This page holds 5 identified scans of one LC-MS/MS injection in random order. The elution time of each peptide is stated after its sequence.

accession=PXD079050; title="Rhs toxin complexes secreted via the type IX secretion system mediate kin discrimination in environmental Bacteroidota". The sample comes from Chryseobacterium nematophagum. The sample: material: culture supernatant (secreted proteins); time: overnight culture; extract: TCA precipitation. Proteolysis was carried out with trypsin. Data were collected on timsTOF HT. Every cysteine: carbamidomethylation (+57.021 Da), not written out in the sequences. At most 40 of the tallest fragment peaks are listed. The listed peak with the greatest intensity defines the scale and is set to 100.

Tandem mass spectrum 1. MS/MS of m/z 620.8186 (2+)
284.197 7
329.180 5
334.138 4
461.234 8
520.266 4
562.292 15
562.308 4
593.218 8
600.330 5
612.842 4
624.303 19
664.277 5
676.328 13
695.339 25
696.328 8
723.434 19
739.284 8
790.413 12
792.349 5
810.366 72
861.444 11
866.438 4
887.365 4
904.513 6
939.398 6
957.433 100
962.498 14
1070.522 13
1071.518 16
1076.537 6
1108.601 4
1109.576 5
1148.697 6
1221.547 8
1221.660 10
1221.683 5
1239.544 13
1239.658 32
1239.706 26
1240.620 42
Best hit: AVIFDAYNEAK
Est. probability: 99%
Annotation: {"284.197": "b3", "329.180": "y3-H2O", "461.234": "y4", "624.303": "y5", "695.339": "y6", "792.349": "y7-H2O", "810.366": "y7", "957.433": "y8", "1070.522": "y9", "1071.518": "y9 M+1", "1240.620": "parent"}
Recorded at 35.5 min

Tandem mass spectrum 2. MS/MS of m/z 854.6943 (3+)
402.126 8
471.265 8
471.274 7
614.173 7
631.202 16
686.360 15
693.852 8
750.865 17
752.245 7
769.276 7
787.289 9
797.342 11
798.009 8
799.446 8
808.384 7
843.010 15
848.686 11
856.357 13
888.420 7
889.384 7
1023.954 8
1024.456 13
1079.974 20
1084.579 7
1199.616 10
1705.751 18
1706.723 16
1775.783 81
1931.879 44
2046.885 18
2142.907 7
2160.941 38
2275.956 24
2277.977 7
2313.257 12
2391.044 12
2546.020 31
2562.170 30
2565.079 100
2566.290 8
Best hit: GDNDNDGVCDDWDRELNTPAGAR
Est. probability: 99%
Annotation: {"402.126": "b4", "471.265": "y5", "614.173": "b6-NH3", "631.202": "b6", "686.360": "y7", "750.865": "y13^2", "769.276": "b8-H2O", "787.289": "b8", "797.342": "y21^3", "799.446": "y8", "808.384": "y14^2", "848.686": "parent-H2O^3", "1023.954": "y18^2", "1024.456": "y18^2 M+1", "1084.579": "y10", "1199.616": "y11", "1775.783": "y15", "1931.879": "y17", "2046.885": "y18", "2142.907": "y19-H2O", "2160.941": "y19", "2275.956": "y20"}
Recorded at 34.9 min

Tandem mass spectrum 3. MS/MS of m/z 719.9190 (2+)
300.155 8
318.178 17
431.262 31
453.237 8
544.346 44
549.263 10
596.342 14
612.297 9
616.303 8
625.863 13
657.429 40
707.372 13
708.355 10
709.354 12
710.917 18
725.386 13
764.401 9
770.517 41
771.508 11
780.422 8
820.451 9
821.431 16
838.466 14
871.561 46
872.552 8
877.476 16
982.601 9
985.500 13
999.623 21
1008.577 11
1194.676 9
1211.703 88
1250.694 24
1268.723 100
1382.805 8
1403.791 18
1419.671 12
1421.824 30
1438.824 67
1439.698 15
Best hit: GLGPDQTLLLLNGK
Est. probability: 99%
Annotation: {"318.178": "y3", "431.262": "y4", "544.346": "y5", "625.863": "y12-H2O^2", "657.429": "y6", "710.917": "parent-H2O^2", "764.401": "b8-H2O", "770.517": "y7", "871.561": "y8", "877.476": "b9-H2O", "982.601": "y9-NH3", "999.623": "y9", "1008.577": "b10", "1194.676": "y11-NH3", "1211.703": "y11", "1268.723": "y12", "1438.824": "parent"}
Recorded at 48.3 min

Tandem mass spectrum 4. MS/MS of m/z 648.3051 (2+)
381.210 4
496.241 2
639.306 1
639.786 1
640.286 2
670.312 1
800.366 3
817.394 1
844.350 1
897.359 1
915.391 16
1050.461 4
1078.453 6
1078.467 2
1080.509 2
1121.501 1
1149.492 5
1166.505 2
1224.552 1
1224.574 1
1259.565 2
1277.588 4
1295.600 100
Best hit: ASGNNRAEDYAK
Est. probability: 99%
Annotation: {"381.210": "y3", "496.241": "y4", "639.306": "parent-H2O^2", "639.786": "parent-NH3^2", "640.286": "parent-NH3^2 M+1", "800.366": "b8", "915.391": "b9", "1050.461": "a10", "1078.453": "b10", "1080.509": "y9", "1121.501": "a11", "1149.492": "b11", "1224.552": "y11", "1295.600": "parent"}
Recorded at 15.7 min

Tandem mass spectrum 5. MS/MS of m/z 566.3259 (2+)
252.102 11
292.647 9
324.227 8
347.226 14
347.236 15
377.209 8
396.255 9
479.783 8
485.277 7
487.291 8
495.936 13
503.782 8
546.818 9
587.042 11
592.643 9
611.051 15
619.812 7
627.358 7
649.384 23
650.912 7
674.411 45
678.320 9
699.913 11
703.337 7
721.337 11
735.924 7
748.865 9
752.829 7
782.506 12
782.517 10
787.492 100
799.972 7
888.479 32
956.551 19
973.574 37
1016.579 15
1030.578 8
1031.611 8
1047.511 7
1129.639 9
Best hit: TGWLDLVSLK
Est. probability: 99%
Annotation: {"347.226": "y3", "487.291": "y8^2", "674.411": "y6", "787.492": "y7", "956.551": "y8-NH3", "973.574": "y8"}
Recorded at 56.4 min